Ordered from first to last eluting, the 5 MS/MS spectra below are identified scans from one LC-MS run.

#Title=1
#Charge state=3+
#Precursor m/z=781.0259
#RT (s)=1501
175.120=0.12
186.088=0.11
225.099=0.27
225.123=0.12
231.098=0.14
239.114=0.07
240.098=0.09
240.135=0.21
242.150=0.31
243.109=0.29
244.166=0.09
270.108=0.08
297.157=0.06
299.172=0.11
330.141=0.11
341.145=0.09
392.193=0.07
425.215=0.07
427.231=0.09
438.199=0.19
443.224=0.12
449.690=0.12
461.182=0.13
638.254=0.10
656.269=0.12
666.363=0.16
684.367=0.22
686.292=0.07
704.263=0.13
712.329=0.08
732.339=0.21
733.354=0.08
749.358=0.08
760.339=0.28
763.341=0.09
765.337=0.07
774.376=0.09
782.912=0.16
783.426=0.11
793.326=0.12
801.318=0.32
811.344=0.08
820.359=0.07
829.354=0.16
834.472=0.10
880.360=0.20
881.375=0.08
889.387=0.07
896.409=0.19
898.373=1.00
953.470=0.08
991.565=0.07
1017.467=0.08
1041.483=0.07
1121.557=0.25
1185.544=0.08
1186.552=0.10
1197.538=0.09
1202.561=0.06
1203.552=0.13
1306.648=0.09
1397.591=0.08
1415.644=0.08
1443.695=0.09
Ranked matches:
- LQGQKEPGDQGPAHPPGADMSHS: firm, 99%
Explained peaks: 243.109 is y2; 330.141 is y3; 461.182 is y4; 231.098 is y4^2; 704.263 is y7; 801.318 is y8; 898.373 is y9; 449.690 is y9^2; 829.354 is y17^2; 242.150 is b2; 299.172 is b3; 427.231 is b4; 684.367 is b6; 953.470 is b9; 1306.648 is b13; 1443.695 is b14; 225.099 is y2-18; 880.360 is y9-18; 686.292 is y14-17^2; 820.359 is y17-18^2; 225.123 is b2-17; 666.363 is b6-18; 1041.483 is b21-17^2; 186.088 is internal QG; 270.108 is internal PGD; 341.145 is internal PGAD; 438.199 is internal PPGAD; 443.224 is internal GQKE

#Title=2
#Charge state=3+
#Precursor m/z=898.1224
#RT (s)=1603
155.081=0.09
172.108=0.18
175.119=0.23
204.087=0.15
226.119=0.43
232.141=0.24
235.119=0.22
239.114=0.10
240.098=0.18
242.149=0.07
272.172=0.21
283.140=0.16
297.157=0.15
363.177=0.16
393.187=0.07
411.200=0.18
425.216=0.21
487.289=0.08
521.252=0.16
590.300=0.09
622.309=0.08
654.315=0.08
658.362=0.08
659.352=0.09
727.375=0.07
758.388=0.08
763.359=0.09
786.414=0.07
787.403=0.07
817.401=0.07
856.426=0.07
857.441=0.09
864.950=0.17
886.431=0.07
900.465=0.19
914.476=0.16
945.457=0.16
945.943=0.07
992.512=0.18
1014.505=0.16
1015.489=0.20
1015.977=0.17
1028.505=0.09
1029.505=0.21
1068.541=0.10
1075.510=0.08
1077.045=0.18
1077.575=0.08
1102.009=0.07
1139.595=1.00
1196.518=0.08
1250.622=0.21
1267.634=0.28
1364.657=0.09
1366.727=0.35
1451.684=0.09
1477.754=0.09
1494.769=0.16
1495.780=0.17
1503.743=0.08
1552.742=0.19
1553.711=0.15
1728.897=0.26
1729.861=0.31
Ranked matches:
- QQGPQPQAQPHQVQPQQQQLQNR picked at isotope +1: good, 90%
Explained peaks: 175.119 is y1; 658.362 is y5; 786.414 is y6; 914.476 is y7; 1139.595 is y9; 1267.634 is y10; 1366.727 is y11; 1494.769 is y12; 1728.897 is y14; 864.950 is y14^2; 1028.505 is y17^2; 1077.045 is y18^2; 411.200 is b4; 1552.742 is b14; 1250.622 is y10-17; 1477.754 is y12-17; 856.426 is y14-17^2; 1068.541 is y18-17^2; 239.114 is b2-18; 240.098 is b2-17; 393.187 is b4-18; 521.252 is b5-18; 817.401 is b8-18; 945.457 is b9-18; 654.315 is b12-18^2; 155.081 is internal GP; 226.119 is internal PQ; 235.119 is internal PH; 242.149 is internal QL; 283.140 is internal QGP; 297.157 is internal PQA; 363.177 is internal QPH; 425.216 is internal QPQA; 590.300 is internal PHQVQ; 1495.780 is y12 M+1

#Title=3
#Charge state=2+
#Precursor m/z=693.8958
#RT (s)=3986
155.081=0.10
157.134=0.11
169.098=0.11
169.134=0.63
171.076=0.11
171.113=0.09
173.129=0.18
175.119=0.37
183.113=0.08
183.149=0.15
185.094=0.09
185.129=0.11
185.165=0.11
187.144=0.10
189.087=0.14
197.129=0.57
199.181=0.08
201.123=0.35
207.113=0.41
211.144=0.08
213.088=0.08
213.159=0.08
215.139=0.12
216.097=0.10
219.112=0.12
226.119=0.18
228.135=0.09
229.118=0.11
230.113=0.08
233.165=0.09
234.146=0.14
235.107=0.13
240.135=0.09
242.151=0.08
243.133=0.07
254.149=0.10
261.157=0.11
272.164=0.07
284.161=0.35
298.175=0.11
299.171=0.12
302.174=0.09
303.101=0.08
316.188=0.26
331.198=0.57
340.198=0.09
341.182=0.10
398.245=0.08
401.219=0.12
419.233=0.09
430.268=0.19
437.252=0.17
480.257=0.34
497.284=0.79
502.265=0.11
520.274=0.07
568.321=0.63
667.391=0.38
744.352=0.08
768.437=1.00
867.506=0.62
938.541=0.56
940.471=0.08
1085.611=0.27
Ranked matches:
- TSLFAVTVAPPGAR: firm, 99%
Explained peaks: 175.119 is y1; 497.284 is y5; 568.321 is y6; 667.391 is y7; 768.437 is y8; 867.506 is y9; 938.541 is y10; 1085.611 is y11; 189.087 is b2; 302.174 is b3; 520.274 is b5; 480.257 is y5-17; 171.076 is b2-18; 284.161 is b3-18; 502.265 is b5-18; 155.081 is internal PG; 169.098 is internal AP; 171.113 is internal AV; 173.129 is internal SL-28; 183.113 is internal SL-18; 201.123 is internal SL; 219.112 is internal FA; 226.119 is internal PGA; 419.233 is internal SLFA

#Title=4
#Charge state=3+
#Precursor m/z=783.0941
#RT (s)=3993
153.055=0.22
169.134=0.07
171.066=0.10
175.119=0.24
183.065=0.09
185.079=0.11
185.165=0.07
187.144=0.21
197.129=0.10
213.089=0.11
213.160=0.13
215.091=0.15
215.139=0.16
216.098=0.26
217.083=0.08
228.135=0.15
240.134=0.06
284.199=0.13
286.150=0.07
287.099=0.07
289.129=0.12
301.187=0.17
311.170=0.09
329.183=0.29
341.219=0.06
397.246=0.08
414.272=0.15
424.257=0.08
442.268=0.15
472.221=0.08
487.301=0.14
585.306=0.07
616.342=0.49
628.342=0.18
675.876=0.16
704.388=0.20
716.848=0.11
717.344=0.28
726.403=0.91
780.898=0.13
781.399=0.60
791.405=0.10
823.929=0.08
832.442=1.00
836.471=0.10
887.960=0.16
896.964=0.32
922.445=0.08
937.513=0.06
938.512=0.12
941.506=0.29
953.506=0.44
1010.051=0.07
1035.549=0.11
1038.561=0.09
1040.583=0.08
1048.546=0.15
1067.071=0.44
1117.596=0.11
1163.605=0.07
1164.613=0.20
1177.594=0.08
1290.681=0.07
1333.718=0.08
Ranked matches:
- LTGGLIEPDTPGRVPLDEALQR: firm, 99%
Explained peaks: 175.119 is y1; 487.301 is y4; 616.342 is y5; 941.506 is y8; 1040.583 is y9; 675.876 is y12^2; 726.403 is y13^2; 832.442 is y15^2; 896.964 is y16^2; 953.506 is y17^2; 1010.051 is y18^2; 1038.561 is y19^2; 1067.071 is y20^2; 1117.596 is y21^2; 215.139 is b2; 329.183 is b4; 442.268 is b5; 286.150 is y2-17; 1333.718 is y12-17; 823.929 is y15-17^2; 887.960 is y16-18^2; 197.129 is b2-18; 311.170 is b4-18; 424.257 is b5-18; 1290.681 is b13-17; 187.144 is a2; 301.187 is a4; 414.272 is a5; 213.089 is internal PD; 216.098 is internal TGG; 217.083 is internal DT; 228.135 is internal GGL; 284.199 is internal GLI; 341.219 is internal GGLI

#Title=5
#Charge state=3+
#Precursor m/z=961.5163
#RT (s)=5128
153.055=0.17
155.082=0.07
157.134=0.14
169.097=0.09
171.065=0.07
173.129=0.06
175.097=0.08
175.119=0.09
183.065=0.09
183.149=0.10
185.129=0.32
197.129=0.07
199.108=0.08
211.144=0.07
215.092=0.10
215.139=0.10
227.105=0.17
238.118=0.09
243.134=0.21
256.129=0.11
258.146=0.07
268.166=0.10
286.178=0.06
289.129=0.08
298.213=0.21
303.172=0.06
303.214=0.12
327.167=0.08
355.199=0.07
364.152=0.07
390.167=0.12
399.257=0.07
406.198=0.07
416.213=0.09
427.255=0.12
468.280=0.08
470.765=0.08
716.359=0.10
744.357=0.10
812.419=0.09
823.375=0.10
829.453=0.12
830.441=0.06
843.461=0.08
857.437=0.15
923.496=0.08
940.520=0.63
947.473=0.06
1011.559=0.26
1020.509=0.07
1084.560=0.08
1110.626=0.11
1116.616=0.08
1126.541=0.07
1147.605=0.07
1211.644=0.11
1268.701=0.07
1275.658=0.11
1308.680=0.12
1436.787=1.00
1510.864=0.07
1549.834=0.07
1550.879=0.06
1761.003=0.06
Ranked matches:
- ALLEYPEYSGPLLPASAVAPGPSALDRK: good, 90%
Explained peaks: 303.214 is y2; 843.461 is y8; 940.520 is y9; 470.765 is y9^2; 1011.559 is y10; 1110.626 is y11; 1268.701 is y13; 1436.787 is y15; 185.129 is b2; 298.213 is b3; 427.255 is b4; 923.496 is y9-17; 157.134 is a2; 399.257 is a4; 155.082 is internal GP; 169.097 is internal PA; 183.149 is internal PL-28; 211.144 is internal PL; 215.139 is internal LE-28; 238.118 is internal PAS-18; 243.134 is internal LE; 256.129 is internal PAS; 258.146 is internal SAV; 268.166 is internal GPL; 327.167 is internal PASA; 355.199 is internal SGPL; 390.167 is internal EYP; 406.198 is internal LEY

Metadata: Source species: Homo sapiens. Sample details: extract: multiplexed inhibitor bead enrichment, on-bead trypsin digestion; method: Q Exactive LC-MS/MS. Acquired with HCD fragmentation.